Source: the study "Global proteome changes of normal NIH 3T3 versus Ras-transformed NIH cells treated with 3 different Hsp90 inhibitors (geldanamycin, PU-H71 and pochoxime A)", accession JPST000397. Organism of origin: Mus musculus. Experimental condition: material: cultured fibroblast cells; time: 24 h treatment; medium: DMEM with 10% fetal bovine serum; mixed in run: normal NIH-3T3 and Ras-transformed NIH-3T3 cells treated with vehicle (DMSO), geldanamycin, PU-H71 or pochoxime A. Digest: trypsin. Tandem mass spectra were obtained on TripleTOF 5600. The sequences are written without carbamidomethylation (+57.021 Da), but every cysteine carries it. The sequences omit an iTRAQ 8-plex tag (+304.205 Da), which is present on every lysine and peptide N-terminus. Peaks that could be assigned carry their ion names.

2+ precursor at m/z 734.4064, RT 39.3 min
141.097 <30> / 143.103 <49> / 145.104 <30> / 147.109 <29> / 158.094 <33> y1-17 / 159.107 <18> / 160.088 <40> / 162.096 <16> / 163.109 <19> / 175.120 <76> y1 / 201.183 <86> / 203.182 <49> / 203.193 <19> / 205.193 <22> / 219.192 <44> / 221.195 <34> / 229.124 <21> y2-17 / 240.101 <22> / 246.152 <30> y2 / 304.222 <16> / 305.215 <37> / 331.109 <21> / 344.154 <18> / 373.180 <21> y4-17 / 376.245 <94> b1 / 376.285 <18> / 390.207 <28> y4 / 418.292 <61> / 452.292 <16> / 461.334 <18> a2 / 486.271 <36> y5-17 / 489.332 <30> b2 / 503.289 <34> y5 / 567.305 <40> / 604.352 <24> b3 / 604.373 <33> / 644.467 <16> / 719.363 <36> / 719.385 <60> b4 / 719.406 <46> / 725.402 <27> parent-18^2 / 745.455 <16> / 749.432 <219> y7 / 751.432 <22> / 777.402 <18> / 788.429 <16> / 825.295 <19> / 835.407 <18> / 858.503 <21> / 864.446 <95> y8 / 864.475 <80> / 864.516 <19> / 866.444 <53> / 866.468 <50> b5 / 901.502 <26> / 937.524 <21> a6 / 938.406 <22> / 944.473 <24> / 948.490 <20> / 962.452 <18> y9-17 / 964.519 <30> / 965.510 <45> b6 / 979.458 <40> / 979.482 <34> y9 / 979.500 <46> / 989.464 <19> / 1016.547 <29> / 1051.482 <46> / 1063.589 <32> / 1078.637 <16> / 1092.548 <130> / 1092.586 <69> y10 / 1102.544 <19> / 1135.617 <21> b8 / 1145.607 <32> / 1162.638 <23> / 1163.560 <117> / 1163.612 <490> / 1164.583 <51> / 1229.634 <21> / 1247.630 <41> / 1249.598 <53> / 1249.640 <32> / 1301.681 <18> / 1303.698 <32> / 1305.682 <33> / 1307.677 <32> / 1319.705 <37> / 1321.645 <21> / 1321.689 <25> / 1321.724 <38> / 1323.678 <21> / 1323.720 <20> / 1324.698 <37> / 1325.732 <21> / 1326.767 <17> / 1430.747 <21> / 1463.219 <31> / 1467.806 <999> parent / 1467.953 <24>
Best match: ALDDFVLGSAR, 99%
Modifications: only the fixed ones
Monoisotopic mass: 1466.8036 Da
Precursor mass error: -3.6 ppm
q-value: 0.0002
Protein's organism: Mus musculus
Measured neutral mass: 1466.798 Da